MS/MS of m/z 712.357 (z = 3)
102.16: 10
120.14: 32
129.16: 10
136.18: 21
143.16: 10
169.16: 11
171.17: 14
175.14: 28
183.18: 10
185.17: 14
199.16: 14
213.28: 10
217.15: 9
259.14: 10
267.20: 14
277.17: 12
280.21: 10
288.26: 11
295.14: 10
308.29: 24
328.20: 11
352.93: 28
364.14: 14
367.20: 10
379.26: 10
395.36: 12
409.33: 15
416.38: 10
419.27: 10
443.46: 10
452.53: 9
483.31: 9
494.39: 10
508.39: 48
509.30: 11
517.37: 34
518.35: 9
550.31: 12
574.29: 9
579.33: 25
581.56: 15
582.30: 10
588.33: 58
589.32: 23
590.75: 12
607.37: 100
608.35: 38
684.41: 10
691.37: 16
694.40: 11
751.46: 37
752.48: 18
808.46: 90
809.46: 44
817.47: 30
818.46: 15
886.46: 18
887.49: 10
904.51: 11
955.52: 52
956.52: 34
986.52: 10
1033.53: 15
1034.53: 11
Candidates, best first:
1) [+57.0215]-IHAEVPLSEM[+15.9949]FGYATQLR (50%)
2) IH[+57.0215]AEVPLSEM[+15.9949]FGYATQLR (35%)
The doubt is over which residue is modified.
Fragment assignments, assuming the first:
102.16: 10 "unknown"
120.14: 32 "imm. F"
129.16: 10 "unknown"
136.18: 21 "imm. Y"
143.16: 10 "a1"
169.16: 11 "unknown"
171.17: 14 "b1"
175.14: 28 "y1"
183.18: 10 "unknown"
185.17: 14 "unknown"
199.16: 14 "unknown"
213.28: 10 "unknown"
217.15: 9 "unknown"
259.14: 10 "y4++"
267.20: 14 "unknown"
277.17: 12 "unknown"
280.21: 10 "a2"
288.26: 11 "y2"
295.14: 10 "unknown"
308.29: 24 "b2"
328.20: 11 "unknown"
352.93: 28 "b6++"
364.14: 14 "unknown"
367.20: 10 "unknown"
379.26: 10 "b3"
395.36: 12 "unknown"
409.33: 15 "b7++"
416.38: 10 "y3"
419.27: 10 "unknown"
443.46: 10 "unknown"
452.53: 9 "unknown"
483.31: 9 "unknown"
494.39: 10 "unknown"
508.39: 48 "b4 or b9-H2O++"
509.30: 11 "unknown"
517.37: 34 "y4"
518.35: 9 "y4 M+1"
550.31: 12 "unknown"
574.29: 9 "unknown"
579.33: 25 "a5"
581.56: 15 "unknown"
582.30: 10 "unknown"
588.33: 58 "y5"
589.32: 23 "unknown"
590.75: 12 "b10++"
607.37: 100 "b5"
608.35: 38 "b5 M+1"
684.41: 10 "unknown"
691.37: 16 "unknown"
694.40: 11 "unknown"
751.46: 37 "y6"
752.48: 18 "y6 M+1"
808.46: 90 "y7"
809.46: 44 "y7 M+1"
817.47: 30 "b7"
818.46: 15 "b7 M+1"
886.46: 18 "unknown"
887.49: 10 "unknown"
904.51: 11 "b8"
955.52: 52 "y8"
956.52: 34 "y8 M+1"
986.52: 10 "unknown"
1033.53: 15 "b9"
1034.53: 11 "b9 M+1"

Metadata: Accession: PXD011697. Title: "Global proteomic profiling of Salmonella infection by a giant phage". Sample conditions: organism: Salmonella enterica serovar Typhimurium; material: cells; medium: M9CA medium with glucose. Peptides were generated by digestion with trypsin. Instrument for these spectra: Orbitrap Fusion Lumos. Fragments were measured at unit resolution, so match them within 0.5 m/z.